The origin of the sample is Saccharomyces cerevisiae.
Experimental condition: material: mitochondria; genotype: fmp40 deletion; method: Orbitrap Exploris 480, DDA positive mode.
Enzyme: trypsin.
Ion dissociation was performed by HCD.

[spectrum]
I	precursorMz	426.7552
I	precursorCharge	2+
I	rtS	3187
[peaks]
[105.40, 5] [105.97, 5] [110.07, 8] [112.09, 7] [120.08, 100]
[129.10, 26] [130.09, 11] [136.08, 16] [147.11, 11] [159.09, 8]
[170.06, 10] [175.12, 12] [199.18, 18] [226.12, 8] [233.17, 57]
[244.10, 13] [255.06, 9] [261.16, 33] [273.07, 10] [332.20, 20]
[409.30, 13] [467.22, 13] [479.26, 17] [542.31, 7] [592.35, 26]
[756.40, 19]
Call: FILFANK
How sure: confident
Other possibilities: none
PTMs: none
Calculated mass: 851.4905 Da
Backbone bonds with an ion: 5 of 6
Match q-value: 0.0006
Explained peaks:
  120.08 immonium F
  233.17 a2
  261.16 b2
  592.35 b5
  129.10 y1-H2O
  332.20 y3
  479.26 y4
  147.11 y1
  130.09 y1-NH3